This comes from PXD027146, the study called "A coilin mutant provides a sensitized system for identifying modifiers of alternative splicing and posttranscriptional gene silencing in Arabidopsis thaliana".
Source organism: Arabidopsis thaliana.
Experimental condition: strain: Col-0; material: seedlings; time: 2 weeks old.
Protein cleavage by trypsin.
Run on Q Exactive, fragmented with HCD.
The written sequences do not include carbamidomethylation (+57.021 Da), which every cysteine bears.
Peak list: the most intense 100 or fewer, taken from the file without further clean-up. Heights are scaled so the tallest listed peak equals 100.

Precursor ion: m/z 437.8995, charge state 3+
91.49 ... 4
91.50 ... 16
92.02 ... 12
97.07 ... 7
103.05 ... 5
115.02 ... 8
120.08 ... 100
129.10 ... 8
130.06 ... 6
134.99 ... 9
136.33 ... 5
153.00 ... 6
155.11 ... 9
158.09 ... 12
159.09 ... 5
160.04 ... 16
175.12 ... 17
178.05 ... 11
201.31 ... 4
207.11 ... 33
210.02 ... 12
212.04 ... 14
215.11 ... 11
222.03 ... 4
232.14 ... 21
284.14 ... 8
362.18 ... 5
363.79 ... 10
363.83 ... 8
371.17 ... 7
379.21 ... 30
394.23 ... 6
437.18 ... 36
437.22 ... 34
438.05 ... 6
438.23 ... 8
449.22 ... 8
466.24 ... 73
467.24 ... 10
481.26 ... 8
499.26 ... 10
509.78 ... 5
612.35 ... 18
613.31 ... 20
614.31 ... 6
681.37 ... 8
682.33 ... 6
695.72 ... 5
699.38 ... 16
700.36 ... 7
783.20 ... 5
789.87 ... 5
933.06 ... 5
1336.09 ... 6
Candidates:
* KPWSLSFSFGR (very strong)
PTMs: none
Chemical formula: C63H90N16O15
Mass error: -0.4 ppm
Explained intensity: 55%
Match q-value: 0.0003
Observed mass: 1310.677 Da
Fragment matches: [(120.08, "imm F"), (158.09, "y1-NH3"), (159.09, "imm W"), (175.12, "y1"), (215.11, "y2-NH3"), (232.14, "y2"), (284.14, "PW internal"), (362.18, "y3-NH3"), (371.17, "PWS internal"), (379.21, "y3"), (394.23, "b3-H2O"), (449.22, "y4-NH3"), (466.24, "y4"), (467.24, "y4 iso1"), (481.26, "b4-H2O"), (499.26, "b4"), (612.35, "b5"), (613.31, "y5"), (614.31, "y5 iso1"), (681.37, "b6-H2O"), (682.33, "y6-H2O"), (699.38, "b6")]